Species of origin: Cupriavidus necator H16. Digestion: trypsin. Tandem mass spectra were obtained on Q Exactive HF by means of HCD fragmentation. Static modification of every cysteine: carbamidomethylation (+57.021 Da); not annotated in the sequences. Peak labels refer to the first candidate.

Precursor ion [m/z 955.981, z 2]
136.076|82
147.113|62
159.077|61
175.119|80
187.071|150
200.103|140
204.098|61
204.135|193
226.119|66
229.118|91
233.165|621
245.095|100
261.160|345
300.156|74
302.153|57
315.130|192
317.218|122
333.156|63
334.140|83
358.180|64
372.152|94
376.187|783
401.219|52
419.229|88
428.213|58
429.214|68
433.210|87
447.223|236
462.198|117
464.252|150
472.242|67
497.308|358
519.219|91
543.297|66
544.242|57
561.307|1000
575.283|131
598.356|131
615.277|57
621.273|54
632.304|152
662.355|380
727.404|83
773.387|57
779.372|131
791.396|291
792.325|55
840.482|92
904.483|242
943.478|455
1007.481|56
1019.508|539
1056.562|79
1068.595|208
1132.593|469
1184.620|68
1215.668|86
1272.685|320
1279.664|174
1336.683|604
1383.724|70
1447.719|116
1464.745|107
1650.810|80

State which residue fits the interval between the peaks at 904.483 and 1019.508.
The match is aspartate (D): gap 115.025, residue mass 115.027.

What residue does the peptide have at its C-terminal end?
Lysine (K).

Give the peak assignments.
147.113 -> y1 +K | 204.135 -> y2 +G | 317.218 -> y3 +L | 464.252 -> y4 +M(+15.99) | 561.307 -> y5 +P | 662.355 -> y6 +T | 791.396 -> y7 +E | 904.483 -> y8 +I | 1019.508 -> y9 +D | 1132.593 -> y10 +I | 1279.664 -> y11 +F | 1336.683 -> y12 +G | 1464.745 -> y13 +Q | 1650.810 -> y15 +DA | 261.160 -> b2 +FL | 376.187 -> b3 +D | 447.223 -> b4 +A | 575.283 -> b5 +Q | 632.304 -> b6 +G | 779.372 -> b7 +F | 1007.481 -> b9 +ID | 1447.719 -> b13 | 497.308 -> y5-CH4SO | 598.356 -> y6-CH4SO | 727.404 -> y7-CH4SO | 773.387 -> y7-H2O | 840.482 -> y8-CH4SO | 1068.595 -> y10-CH4SO | 1215.668 -> y11-CH4SO | 1272.685 -> y12-CH4SO | 358.180 -> b3-H2O | 429.214 -> b4-H2O | 615.277 -> b6-NH3 | 233.165 -> a2 | 419.229 -> a4 | 159.077 -> internal DA-CO | 187.071 -> internal DA | 200.103 -> internal AQ | 229.118 -> internal LD | 245.095 -> internal PM(+15.99) | 300.156 -> internal LDA | 315.130 -> internal DAQ | 333.156 -> internal QGF | 372.152 -> internal DAQG | 428.213 -> internal LDAQ | 433.210 -> internal GFID

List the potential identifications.
FLDAQGFIDIETPM(+15.99)LGK
Match probability: 0.99

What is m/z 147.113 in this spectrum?
You are looking at y1 at m/z 147.113, which corresponds to the last residue (K), charge 1+.

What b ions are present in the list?
b2, b3, b4, b5, b6, b7, b9 and b13.

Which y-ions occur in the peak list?
y1, y2, y3, y4, y5, y6, y7, y8, y9, y10, y11, y12, y13 and y15.